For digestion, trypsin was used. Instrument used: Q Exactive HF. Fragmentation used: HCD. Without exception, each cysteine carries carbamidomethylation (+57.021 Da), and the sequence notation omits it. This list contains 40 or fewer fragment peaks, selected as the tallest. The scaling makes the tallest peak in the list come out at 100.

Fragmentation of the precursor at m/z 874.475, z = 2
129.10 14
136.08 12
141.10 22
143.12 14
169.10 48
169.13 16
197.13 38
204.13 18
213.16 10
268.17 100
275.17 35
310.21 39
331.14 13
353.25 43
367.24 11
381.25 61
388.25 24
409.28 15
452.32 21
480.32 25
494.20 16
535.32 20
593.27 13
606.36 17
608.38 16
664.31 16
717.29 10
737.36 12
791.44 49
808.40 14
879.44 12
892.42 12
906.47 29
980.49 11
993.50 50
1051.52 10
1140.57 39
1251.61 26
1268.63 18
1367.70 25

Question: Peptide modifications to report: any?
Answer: Yep: deamidation on N9.

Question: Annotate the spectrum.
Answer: y2 +GK 204.13, y3 +A 275.17, y4 +I 388.25, y5 +F 535.32, y6 +A 606.36, y9 +GGA 791.44, y10 +N(+0.98) 906.47, y11 +S 993.50, y12 +F 1140.57, y13 +Q 1268.63, y14 +V 1367.70, b2 +AP 169.10, b3 +V 268.17, b4 +I 381.25, b5 +V 480.32, b6 +Q 608.38, y1-H2O 129.10, y13-NH3 1251.61, a2 141.10, a4 353.25, a5 452.32, int(PV-CO) 169.13, int(PV) 197.13, int(VI) 213.16, int(PVI) 310.21, int(PVIV) 409.28

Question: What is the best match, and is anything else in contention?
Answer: APVIVQFSN(+0.98)GGAAFIAGK (0.99)

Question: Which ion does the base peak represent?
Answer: m/z 268.17 corresponds to b3, i.e. the first 3 residues (APV), charge 1+.